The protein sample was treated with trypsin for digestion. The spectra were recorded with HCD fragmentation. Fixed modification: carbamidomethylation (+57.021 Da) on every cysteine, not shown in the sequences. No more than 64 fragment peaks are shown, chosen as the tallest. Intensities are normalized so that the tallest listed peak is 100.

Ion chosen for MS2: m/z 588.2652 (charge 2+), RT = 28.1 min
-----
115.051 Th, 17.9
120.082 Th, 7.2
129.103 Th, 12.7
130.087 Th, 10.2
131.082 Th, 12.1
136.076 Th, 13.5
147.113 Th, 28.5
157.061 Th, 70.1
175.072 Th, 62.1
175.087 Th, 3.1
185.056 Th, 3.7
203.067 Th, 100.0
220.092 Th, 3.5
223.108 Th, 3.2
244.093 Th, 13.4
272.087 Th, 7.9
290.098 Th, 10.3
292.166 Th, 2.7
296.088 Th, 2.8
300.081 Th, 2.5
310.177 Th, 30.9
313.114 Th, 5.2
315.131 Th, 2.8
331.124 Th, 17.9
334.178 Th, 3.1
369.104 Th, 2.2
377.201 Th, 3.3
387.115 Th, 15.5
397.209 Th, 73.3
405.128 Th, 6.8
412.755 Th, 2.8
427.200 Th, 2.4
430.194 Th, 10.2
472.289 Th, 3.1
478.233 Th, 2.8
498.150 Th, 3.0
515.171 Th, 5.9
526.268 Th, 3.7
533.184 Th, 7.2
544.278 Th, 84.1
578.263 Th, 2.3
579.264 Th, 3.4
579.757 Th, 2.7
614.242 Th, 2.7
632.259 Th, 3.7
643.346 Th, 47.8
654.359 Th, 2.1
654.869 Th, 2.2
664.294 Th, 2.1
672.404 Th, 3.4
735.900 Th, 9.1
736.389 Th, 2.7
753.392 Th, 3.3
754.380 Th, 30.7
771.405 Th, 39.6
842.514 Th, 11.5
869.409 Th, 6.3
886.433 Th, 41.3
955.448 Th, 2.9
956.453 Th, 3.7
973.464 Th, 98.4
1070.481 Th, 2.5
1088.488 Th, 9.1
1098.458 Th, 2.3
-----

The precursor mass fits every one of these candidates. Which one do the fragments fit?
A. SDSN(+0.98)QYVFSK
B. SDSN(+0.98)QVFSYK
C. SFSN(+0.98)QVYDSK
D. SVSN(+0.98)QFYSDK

Candidate B. In terms of matched b and y ions, the counts are 10 for A, 14 for B, 3 for C and 3 for D.

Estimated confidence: confident, 99%
Marked peaks:
y1 +K	147.113
y2 +Y	310.177
y3 +S	397.209
y4 +F	544.278
y5 +V	643.346
y6 +Q	771.405
y7 +N(+0.98)	886.433
y8 +S	973.464
y9 +D	1088.488
b2 +SD	203.067
b3 +S	290.098
b4 +N(+0.98)	405.128
b5 +Q	533.184
b6 +V	632.259
y1-H2O	129.103
y1-NH3	130.087
y2-H2O	292.166
y4-H2O	526.268
y6-H2O	753.392
y6-NH3	754.380
y6-H2O 2+	377.201
y7-NH3	869.409
y8-H2O	955.448
y8-H2O 2+	478.233
y9-H2O	1070.481
b2-H2O	185.056
b3-H2O	272.087
b4-H2O	387.115
b5-H2O	515.171
b6-H2O	614.242
a2	175.072
prec-H2O 2+	579.264
prec-NH3 2+	579.757
int. N(+0.98)Q	244.093
int. SN(+0.98)Q-H2O	313.114
int. SN(+0.98)Q	331.124
int. VFS	334.178
int. SN(+0.98)QV	430.194
imm. F	120.082
imm. Y	136.076